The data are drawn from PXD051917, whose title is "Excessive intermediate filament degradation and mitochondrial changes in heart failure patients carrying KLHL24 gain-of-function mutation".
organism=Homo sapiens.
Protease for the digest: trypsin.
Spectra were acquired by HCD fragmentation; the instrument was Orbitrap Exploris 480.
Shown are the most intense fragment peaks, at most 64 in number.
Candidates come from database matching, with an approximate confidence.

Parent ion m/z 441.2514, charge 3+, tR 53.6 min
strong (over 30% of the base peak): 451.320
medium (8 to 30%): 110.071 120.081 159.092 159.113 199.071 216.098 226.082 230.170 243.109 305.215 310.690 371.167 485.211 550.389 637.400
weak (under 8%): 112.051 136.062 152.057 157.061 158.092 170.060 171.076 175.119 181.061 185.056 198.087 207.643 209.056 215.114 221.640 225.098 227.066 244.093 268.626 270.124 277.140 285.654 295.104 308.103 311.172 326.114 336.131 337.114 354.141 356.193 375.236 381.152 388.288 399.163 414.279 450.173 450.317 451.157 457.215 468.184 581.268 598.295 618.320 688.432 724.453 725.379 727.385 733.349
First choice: NQQNISSVK(+304.21)
Probability: 99%
PTMs: a TMTpro tag on K9
Monoisotopic mass: 1320.7322 Da
Intensity explained: 46%
Bonds covered: 6 of 8
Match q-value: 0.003
Species: Homo sapiens
Observed mass: 1320.732 Da
Labelled peaks:
451.320: y1
550.389: y2
724.453: y4
243.109: b2
371.167: b3
485.211: b4
598.295: b5
225.098: b2-H2O
226.082: b2-NH3
354.141: b3-NH3
468.184: b4-NH3
581.268: b5-NH3
215.114: a2
457.215: a4
356.193: internal-QNI
305.215: intact tag